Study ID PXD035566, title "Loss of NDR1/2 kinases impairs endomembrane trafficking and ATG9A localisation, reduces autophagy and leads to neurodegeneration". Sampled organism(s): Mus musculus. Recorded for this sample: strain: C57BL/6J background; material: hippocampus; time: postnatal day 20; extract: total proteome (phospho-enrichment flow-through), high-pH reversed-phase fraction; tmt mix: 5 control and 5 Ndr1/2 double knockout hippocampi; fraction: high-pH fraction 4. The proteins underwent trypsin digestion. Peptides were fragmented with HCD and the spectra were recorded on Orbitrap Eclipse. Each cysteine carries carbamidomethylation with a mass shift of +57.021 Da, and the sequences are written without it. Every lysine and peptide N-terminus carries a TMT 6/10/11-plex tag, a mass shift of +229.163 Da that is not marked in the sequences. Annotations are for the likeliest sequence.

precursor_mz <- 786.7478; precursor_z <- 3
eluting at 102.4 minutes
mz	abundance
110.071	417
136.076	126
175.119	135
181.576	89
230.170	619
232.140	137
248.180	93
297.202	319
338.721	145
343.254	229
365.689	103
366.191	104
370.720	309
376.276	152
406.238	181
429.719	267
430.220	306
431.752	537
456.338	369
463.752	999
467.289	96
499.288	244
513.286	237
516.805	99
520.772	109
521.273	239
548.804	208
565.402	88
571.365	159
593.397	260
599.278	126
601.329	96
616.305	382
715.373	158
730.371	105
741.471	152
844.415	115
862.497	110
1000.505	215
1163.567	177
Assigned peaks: 175.119 = y1 +R; 232.140 = y2 +G; 616.305 = y6; 715.373 = y7 +V; 844.415 = y8 +E; 1000.505 = y10 +GV; 1163.567 = y11 +Y; 343.254 = b1 +L; 456.338 = b2 +L; 593.397 = b3 +H; 297.202 = b3++; 370.720 = b4++ +M(+15.99); 406.238 = b5++ +A; 463.752 = b6++ +D; 513.286 = b7++ +V; 548.804 = b8++ +A; 599.278 = y6-NH3; 862.497 = b6-CH4SO; 565.402 = a3; 110.071 = imm H; 136.076 = imm Y; 230.170 = intact tag
Possible sequences:
1. LLHM(+15.99)ADVAVYGVEVPGTEGR, probability 99%
Mods: oxidation on M4; Monoisotopic mass: 2357.2252 Da; Precursor mass error: -1.5 ppm; Bonds covered: 15 of 19; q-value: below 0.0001; Source protein: Long-chain fatty acid transport protein 4 (Slc27a4, Q91VE0); Location: 528-547; Residues the ladder does not order: G11-V12, P15-E18